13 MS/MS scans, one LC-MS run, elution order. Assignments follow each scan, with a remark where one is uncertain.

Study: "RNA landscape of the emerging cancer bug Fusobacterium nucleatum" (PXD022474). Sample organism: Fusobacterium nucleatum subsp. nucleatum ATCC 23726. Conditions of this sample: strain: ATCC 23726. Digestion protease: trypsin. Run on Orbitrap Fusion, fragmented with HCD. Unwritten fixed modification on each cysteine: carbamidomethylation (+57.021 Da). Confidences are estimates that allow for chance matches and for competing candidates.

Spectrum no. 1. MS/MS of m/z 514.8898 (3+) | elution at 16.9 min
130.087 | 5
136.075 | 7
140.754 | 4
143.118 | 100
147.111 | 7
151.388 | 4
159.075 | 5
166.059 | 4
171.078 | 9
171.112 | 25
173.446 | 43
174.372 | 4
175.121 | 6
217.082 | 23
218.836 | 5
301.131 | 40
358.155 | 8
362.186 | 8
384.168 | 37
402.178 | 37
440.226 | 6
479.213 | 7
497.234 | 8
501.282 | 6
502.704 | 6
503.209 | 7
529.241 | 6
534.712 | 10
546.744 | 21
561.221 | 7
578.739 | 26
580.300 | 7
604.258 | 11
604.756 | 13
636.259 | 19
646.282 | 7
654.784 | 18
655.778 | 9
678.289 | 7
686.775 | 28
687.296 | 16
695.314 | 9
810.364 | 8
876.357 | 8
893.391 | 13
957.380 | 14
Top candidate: GLTDAQM(ox)DDRM(diox)NK
Est. probability: 0.85
Could also be: none
Error: +1.7 ppm
Intensity explained: 43%
Fragment matches: 130.087 (y1-NH3); 143.118 (a2); 147.111 (y1); 171.112 (b2); 534.712 (y8-NH3²⁺); 546.744 (y9-CH4SO²⁺); 578.739 (y9²⁺); 604.258 (y10-CH4SO²⁺); 604.756 (y10-CH4SO²⁺+i); 636.259 (y10²⁺); 678.289 (y5-NH3); 686.775 (y11²⁺); 695.314 (y5); 957.380 (y7)

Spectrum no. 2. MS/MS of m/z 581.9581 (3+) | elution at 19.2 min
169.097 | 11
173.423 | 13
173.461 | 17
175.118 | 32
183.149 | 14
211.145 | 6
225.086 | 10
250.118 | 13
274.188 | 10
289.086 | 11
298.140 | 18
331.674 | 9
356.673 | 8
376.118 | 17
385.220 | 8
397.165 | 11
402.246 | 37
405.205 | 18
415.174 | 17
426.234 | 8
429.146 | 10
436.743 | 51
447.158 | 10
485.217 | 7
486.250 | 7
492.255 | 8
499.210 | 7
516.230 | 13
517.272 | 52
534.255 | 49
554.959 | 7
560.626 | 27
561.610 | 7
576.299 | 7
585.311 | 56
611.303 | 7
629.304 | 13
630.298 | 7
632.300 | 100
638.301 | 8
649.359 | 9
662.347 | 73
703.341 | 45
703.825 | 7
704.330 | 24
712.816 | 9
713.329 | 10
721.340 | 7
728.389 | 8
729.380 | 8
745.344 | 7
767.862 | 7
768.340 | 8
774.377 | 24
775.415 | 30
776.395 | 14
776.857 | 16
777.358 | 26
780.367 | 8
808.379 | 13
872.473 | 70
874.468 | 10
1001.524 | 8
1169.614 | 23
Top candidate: (+26)-M(ox)DSAKPAEPLKETER
Est. probability: 0.85
Could also be: none
Error: +0.9 ppm
Intensity explained: 52%
Fragment matches: 169.097 (PA internal); 175.118 (y1); 183.149 (PL-CO internal); 211.145 (PL internal); 225.086 (b2-CH4SO); 289.086 (b2); 298.140 (PAE internal); 331.674 (y5²⁺); 376.118 (b3); 405.205 (y3); 426.234 (KPAE internal); 429.146 (b4-H2O); 436.743 (y7²⁺); 447.158 (b4); 485.217 (b9²⁺); 492.255 (y8-H2O²⁺); 534.255 (y4); 560.626 (parent-CH4SO³⁺); 576.299 (y10-H2O²⁺); 585.311 (y10²⁺); 649.359 (y11²⁺); 662.347 (y5); 728.389 (y13²⁺); 776.857 (b14-NH3²⁺); 777.358 (b14-NH3²⁺+i); 808.379 (b8-CH4SO); 872.473 (y7); 1001.524 (y8); 1169.614 (y10)

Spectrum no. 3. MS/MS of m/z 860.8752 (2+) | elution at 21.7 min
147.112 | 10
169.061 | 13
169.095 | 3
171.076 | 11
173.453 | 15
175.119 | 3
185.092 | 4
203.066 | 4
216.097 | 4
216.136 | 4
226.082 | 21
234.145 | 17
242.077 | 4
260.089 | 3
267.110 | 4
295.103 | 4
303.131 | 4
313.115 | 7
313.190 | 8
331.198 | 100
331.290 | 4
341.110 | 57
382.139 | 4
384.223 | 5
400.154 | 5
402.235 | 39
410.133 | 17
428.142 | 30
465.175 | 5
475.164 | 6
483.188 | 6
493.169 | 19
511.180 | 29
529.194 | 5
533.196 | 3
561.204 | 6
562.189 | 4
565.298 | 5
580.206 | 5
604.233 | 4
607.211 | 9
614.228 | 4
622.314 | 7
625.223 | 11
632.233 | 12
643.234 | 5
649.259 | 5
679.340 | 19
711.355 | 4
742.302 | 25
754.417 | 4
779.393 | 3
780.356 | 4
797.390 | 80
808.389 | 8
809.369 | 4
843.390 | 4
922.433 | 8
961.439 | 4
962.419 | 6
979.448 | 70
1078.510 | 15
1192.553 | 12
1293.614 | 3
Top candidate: AN(-nh3)GDSTNVGNEGGYAPSK
Est. probability: 0.75
Could also be: none
Fragment matches: 147.112 (y1); 169.061 (b2); 169.095 (AP internal); 185.092 (PS internal); 203.066 (DS internal); 216.097 (TN internal); 216.136 (y2-H2O); 226.082 (b3); 234.145 (y2); 242.077 (GDS-H2O internal); 260.089 (GDS internal); 303.131 (STN internal); 313.115 (a4); 313.190 (y3-H2O); 331.198 (y3); 341.110 (b4); 384.223 (y4-H2O); 402.235 (y4); 410.133 (b5-H2O); 428.142 (b5); 511.180 (b6-H2O); 529.194 (b6); 565.298 (y5); 622.314 (y6); 625.223 (b7-H2O); 643.234 (b7); 679.340 (y7); 742.302 (b8); 808.389 (y8); 922.433 (y9); 961.439 (y10-H2O); 962.419 (y10-NH3); 979.448 (y10); 1078.510 (y11); 1192.553 (y12); 1293.614 (y13)

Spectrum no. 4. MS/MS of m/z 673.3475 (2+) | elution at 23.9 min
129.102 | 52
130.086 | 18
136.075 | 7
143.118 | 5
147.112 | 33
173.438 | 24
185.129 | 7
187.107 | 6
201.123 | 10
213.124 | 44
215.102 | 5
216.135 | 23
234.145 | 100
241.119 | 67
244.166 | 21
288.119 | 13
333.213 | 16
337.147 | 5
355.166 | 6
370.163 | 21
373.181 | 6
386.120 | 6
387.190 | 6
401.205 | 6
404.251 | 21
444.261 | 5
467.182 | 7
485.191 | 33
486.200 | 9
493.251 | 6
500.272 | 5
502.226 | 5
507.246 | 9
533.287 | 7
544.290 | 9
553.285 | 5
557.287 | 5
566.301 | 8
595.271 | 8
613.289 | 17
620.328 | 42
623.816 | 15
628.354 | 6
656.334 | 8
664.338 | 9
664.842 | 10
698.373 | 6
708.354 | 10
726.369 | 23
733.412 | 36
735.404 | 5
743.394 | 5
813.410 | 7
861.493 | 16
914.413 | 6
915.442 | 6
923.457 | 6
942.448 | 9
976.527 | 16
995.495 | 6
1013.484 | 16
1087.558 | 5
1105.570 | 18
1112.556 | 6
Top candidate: (+26)-VDEDKISEAVSK
Est. probability: 0.60
Could also be: none
Fragment matches: 129.102 (y1-H2O); 130.086 (y1-NH3); 147.112 (y1); 187.107 (VS internal); 201.123 (IS internal); 213.124 (a2); 216.135 (y2-H2O); 234.145 (y2); 241.119 (b2); 288.119 (SEA internal); 333.213 (y3); 370.163 (b3); 387.190 (SEAV internal); 401.205 (ISEA internal); 404.251 (y4); 467.182 (b4-H2O); 485.191 (b4); 507.246 (b9²⁺); 533.287 (y5); 544.290 (y10-H2O²⁺); 553.285 (y10²⁺); 595.271 (b5-H2O); 613.289 (b5); 620.328 (y6); 664.338 (parent-H2O²⁺); 664.842 (parent-NH3²⁺); 698.373 (a6); 708.354 (b6-H2O); 726.369 (b6); 733.412 (y7); 813.410 (b7); 861.493 (y8); 942.448 (b8); 976.527 (y9); 1013.484 (b9); 1087.558 (y10-H2O); 1105.570 (y10); 1112.556 (b10)

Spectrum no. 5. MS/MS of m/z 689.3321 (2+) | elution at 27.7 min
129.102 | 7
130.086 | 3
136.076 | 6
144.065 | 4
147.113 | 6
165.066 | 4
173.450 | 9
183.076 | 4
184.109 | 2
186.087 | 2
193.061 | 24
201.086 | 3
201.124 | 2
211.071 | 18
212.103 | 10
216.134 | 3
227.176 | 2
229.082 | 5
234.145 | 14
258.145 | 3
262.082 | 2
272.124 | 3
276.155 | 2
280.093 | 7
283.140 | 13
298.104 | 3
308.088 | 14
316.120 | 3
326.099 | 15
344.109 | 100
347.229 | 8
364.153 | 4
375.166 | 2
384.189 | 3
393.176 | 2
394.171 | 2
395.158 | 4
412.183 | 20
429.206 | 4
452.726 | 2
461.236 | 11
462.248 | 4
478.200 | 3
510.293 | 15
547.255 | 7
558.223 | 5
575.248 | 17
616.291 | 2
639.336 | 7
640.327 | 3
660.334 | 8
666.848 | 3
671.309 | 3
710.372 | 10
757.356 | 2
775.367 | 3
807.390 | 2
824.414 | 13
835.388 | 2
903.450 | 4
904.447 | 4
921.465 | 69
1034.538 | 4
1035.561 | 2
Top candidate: (ac)-EGDLPNAEYLSK
Est. probability: 0.80
Could also be: none
Fragment matches: 129.102 (y1-H2O); 130.086 (y1-NH3); 136.076 (imm. Y); 144.065 (a1); 147.113 (y1); 184.109 (PN-CO internal); 186.087 (NA internal); 201.086 (a2); 201.124 (LS internal); 211.071 (b2-H2O); 212.103 (PN internal); 216.134 (y2-H2O); 229.082 (b2); 234.145 (y2); 283.140 (PNA internal); 326.099 (b3-H2O); 344.109 (b3); 347.229 (y3); 364.153 (AEY internal); 412.183 (PNAE internal); 452.726 (y8-NH3²⁺); 461.236 (y8²⁺); 510.293 (y4); 575.248 (PNAEY internal); 639.336 (y5); 710.372 (y6); 807.390 (y7-NH3); 824.414 (y7); 903.450 (y8-H2O); 904.447 (y8-NH3); 921.465 (y8); 1034.538 (y9)

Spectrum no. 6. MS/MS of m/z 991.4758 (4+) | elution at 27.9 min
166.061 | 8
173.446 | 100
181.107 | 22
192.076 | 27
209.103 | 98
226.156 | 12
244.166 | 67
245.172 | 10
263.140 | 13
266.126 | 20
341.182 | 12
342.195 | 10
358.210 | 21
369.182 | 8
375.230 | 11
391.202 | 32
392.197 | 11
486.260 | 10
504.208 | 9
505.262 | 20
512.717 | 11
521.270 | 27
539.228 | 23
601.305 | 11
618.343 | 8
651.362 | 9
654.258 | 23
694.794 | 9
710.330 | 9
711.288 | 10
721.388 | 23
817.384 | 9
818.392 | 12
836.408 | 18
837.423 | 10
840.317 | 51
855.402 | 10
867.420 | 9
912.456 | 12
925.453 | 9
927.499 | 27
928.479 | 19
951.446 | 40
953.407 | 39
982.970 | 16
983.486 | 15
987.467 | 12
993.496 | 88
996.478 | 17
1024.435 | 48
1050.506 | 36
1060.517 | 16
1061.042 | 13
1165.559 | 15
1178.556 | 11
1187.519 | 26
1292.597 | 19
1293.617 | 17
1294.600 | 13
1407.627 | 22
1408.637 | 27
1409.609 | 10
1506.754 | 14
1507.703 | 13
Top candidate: AHGSGEN(deam)GEIAYNSLNNIKEEVKVDNQVDDTVYNPK at M+1
Est. probability: 0.90
Could also be: none
Intensity explained: 57%
Fragment matches: 181.107 (a2); 209.103 (b2); 226.156 (y2-H2O); 244.166 (y2); 263.140 (VY internal); 266.126 (b3); 341.182 (y3-NH3); 358.210 (y3); 504.208 (b11-NH3²⁺); 512.717 (b11²⁺); 521.270 (y4); 539.228 (b6); 654.258 (b7); 694.794 (b14²⁺); 721.388 (y6); 818.392 (y7-H2O); 836.408 (y7); 840.317 (b9); 951.446 (y8); 953.407 (b10); 987.467 (y17-H2O²⁺); 996.478 (y17²⁺); 1024.435 (b11); 1050.506 (y9); 1060.517 (y18²⁺); 1165.559 (y20-NH3²⁺); 1178.556 (y10); 1187.519 (b12); 1292.597 (y11); 1407.627 (y12); 1408.637 (y12+i)

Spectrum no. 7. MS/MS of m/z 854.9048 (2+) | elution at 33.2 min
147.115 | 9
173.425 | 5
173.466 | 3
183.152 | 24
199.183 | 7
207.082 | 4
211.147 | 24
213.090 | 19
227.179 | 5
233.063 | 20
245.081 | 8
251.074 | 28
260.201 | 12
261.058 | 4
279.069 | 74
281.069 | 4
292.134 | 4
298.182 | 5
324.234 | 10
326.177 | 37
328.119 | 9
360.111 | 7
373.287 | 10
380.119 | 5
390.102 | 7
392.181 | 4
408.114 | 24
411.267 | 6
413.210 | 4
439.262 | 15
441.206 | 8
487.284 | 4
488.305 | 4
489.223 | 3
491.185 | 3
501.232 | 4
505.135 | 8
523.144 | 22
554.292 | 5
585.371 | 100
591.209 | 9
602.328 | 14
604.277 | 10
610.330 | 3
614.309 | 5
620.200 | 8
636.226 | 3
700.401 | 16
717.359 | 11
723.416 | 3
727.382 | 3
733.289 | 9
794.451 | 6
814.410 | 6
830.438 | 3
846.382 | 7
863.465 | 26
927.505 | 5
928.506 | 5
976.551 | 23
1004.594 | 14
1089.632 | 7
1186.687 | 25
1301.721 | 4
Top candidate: M(diox)DEDPLLYDPDIIK
Est. probability: 0.90
Could also be: none
Error: +2.2 ppm
Intensity explained: 78%
Fragment matches: 147.115 (y1); 183.152 (PL-CO internal); 199.183 (LL-CO internal); 211.147 (PL internal); 213.090 (DP internal); 227.179 (LL internal); 245.081 (DE internal); 251.074 (a2); 260.201 (y2); 261.058 (b2-H2O); 279.069 (b2); 324.234 (PLL internal); 326.177 (DPL internal); 328.119 (DPD internal); 360.111 (DED internal); 373.287 (y3); 380.119 (a3); 390.102 (b3-H2O); 408.114 (b3); 439.262 (DPLL internal); 441.206 (DPDI internal); 491.185 (YDPD internal); 505.135 (b4-H2O); 523.144 (b4); 585.371 (y5); 602.328 (PLLYD internal); 620.200 (b5); 700.401 (y6); 733.289 (b6); 863.465 (y7); 976.551 (y8); 1089.632 (y9); 1186.687 (y10); 1301.721 (y11)

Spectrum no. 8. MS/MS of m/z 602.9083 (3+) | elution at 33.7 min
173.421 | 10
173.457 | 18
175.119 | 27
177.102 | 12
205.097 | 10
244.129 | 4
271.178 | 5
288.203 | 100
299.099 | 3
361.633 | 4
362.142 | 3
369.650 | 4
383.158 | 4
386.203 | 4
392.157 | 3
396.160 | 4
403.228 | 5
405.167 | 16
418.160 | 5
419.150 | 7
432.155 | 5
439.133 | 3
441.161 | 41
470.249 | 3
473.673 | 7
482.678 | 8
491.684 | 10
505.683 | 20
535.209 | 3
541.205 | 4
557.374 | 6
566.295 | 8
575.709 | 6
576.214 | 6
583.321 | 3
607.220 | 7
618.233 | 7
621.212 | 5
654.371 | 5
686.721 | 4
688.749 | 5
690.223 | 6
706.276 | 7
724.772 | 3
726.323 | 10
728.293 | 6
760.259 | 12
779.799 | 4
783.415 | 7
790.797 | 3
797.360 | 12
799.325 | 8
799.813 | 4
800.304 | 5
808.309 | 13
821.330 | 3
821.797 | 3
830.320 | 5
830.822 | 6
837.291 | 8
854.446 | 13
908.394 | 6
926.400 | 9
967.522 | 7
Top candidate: FGFGFATDEACYDIR with a calcium ion in place of two protons (+37.947 Da); the site is not settled
Est. probability: 0.90
Could also be: none
Fragment matches: 175.119 (y1); 177.102 (a2); 205.097 (b2); 271.178 (y2-NH3); 288.203 (y2); 386.203 (y3-NH3); 403.228 (y3); 566.295 (y4); 726.323 (y5); 797.360 (y6); 830.320 (y14²⁺); 830.822 (y14²⁺+i); 908.394 (y7-H2O); 926.400 (y7)

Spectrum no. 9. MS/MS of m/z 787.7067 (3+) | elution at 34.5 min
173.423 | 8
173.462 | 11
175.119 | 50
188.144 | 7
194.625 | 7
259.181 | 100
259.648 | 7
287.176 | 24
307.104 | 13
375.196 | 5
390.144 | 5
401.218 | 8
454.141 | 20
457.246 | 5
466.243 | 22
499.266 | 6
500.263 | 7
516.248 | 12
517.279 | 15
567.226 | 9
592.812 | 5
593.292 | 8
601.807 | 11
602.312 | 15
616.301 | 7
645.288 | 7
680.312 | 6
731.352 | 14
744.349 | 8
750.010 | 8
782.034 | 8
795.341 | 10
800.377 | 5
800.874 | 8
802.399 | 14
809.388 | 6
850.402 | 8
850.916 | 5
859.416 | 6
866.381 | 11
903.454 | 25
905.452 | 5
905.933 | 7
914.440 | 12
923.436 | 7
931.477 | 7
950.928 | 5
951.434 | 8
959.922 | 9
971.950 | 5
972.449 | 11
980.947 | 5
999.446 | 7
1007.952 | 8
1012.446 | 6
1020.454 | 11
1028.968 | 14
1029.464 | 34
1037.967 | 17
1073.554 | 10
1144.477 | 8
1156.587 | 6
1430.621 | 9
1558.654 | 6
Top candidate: (+26)-LFNDEVNWDRDWLDEGRR
Est. probability: 0.90
Could also be: none
Error: +2.1 ppm
Intensity explained: 61%
Fragment matches: 175.119 (y1); 194.625 (y3²⁺); 259.181 (a2); 287.176 (b2); 401.218 (b3); 466.243 (y7²⁺); 499.266 (y4-H2O); 500.263 (y4-NH3); 516.248 (b4); 517.279 (y4); 593.292 (y9-NH3²⁺); 601.807 (y9²⁺); 602.312 (y9²⁺+i); 645.288 (b5); 744.349 (b6); 782.034 (parent-NH3³⁺); 800.377 (y12-H2O²⁺); 800.874 (y12-NH3²⁺); 809.388 (y12²⁺); 850.402 (y13-NH3²⁺); 914.440 (y7-NH3); 923.436 (y14²⁺); 931.477 (y7); 971.950 (y15-H2O²⁺); 972.449 (y15-NH3²⁺); 980.947 (y15²⁺); 1028.968 (y16-H2O²⁺); 1029.464 (y8-NH3); 1037.967 (y16²⁺); 1430.621 (b11)

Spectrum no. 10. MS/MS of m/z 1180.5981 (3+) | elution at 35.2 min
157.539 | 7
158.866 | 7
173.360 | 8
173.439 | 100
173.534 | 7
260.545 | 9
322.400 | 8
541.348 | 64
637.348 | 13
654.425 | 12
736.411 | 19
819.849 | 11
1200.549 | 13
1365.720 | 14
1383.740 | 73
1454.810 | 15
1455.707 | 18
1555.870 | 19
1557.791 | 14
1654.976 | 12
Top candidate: VFAYALAVSEENASM(ox)GQVVTAPTCGASGVIPGVLR at M+2
Est. probability: 0.60
Could also be: none
Fragment matches: 541.348 (y5); 654.425 (y6); 736.411 (b7); 1365.720 (y14-H2O); 1383.740 (y14)

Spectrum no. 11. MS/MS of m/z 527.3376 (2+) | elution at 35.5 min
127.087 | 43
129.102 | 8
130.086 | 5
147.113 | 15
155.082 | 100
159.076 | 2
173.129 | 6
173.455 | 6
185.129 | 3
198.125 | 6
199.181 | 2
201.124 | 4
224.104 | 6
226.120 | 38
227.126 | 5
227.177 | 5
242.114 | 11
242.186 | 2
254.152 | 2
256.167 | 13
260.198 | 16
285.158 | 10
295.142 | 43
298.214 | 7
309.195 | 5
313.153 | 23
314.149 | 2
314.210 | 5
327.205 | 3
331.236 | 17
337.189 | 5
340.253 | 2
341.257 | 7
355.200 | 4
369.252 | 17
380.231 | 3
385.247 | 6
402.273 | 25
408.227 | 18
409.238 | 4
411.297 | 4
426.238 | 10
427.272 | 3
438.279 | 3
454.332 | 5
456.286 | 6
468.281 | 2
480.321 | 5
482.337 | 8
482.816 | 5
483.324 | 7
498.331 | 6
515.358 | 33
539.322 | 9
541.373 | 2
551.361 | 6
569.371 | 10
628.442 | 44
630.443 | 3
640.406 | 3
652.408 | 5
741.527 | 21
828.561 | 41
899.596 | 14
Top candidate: (+26)-AGASLILAALK
Est. probability: 0.90
Could also be: none
Error: +1.2 ppm
Intensity explained: 82%
Fragment matches: 127.087 (a2); 129.102 (y1-H2O); 130.086 (y1-NH3); 147.113 (y1); 155.082 (b2); 159.076 (AS internal); 173.129 (SL-CO internal); 185.129 (LA internal); 198.125 (a3); 199.181 (LI-CO internal); 201.124 (SL internal); 226.120 (b3); 227.177 (LI internal); 242.186 (y2-H2O); 256.167 (LAA internal); 260.198 (y2); 285.158 (a4); 295.142 (b4-H2O); 298.214 (ILA internal); 313.153 (b4); 314.210 (y3-NH3); 331.236 (y3); 369.252 (ILAA internal); 385.247 (y4-NH3); 402.273 (y4); 408.227 (b5-H2O); 411.297 (LILA internal); 426.238 (b5); 498.331 (y5-NH3); 515.358 (y5); 539.322 (b6); 628.442 (y6); 652.408 (b7); 741.527 (y7); 828.561 (y8); 899.596 (y9)

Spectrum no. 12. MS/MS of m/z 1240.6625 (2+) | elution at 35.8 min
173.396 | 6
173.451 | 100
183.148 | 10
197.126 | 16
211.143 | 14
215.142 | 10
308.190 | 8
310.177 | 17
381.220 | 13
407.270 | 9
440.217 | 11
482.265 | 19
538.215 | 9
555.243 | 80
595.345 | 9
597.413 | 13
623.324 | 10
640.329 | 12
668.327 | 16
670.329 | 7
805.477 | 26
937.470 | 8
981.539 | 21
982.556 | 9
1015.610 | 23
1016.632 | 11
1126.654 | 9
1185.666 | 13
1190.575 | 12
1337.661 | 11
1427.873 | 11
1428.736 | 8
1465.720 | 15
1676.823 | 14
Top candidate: (+26)-LGENDIATNVHFQPLPLLTAYK
Est. probability: 0.85
Could also be: none
Error: -0.3 ppm
Intensity explained: 57%
Fragment matches: 183.148 (PL-CO internal); 197.126 (b2); 211.143 (PL internal); 215.142 (LT internal); 310.177 (y2); 381.220 (y3); 440.217 (b4); 482.265 (y4); 538.215 (b5-NH3); 555.243 (b5); 595.345 (y5); 640.329 (a6); 668.327 (b6); 805.477 (y7); 1015.610 (y9); 1126.654 (y10-NH3); 1190.575 (b11); 1337.661 (b12); 1465.720 (b13)

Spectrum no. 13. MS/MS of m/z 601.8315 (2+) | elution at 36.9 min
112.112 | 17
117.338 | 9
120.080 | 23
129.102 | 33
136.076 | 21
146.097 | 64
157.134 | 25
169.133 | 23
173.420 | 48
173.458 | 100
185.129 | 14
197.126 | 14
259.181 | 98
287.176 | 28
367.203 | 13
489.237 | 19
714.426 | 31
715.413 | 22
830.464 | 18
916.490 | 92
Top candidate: (+26)-IFSDIINAQR
Est. probability: 0.35
Could also be: none
Fragment matches: 112.112 (a1); 120.080 (imm. F); 259.181 (a2); 287.176 (b2); 489.237 (b4); 714.426 (y6); 715.413 (b6); 916.490 (y8)